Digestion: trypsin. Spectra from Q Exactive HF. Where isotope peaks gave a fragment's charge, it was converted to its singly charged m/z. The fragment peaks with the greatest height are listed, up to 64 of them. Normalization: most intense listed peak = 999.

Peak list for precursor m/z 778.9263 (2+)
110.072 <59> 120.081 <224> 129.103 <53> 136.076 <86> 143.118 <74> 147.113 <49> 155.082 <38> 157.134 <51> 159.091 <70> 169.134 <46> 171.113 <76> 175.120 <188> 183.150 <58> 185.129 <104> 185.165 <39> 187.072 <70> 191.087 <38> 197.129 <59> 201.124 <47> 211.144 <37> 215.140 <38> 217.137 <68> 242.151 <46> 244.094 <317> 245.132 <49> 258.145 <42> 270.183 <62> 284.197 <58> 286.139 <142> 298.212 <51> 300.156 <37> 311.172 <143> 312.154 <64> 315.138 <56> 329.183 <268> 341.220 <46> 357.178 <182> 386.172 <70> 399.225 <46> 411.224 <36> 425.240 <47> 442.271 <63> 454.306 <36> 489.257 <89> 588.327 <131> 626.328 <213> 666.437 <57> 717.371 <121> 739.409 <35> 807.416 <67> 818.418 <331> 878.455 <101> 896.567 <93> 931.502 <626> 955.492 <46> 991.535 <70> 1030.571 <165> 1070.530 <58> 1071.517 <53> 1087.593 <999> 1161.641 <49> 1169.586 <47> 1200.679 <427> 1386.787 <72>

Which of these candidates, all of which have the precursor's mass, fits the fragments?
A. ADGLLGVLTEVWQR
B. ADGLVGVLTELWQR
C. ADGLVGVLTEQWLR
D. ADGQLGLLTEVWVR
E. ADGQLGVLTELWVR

Choice A (ADGLLGVLTEVWQR).

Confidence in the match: 0.99
Marked peaks:
175.120: y1
489.257: y3
588.327: y4
717.371: y5
818.418: y6
931.502: y7
1030.571: y8
1087.593: y9
1200.679: y10
187.072: b2
244.094: b3
357.178: b4
329.183: a4
143.118: internal GL-CO
171.113: internal GL
197.129: internal LT-H2O
215.140: internal LT
270.183: internal LGV
284.197: internal GLL
286.139: internal DGL
341.220: internal GLLG
399.225: internal DGLL
159.091: imm. W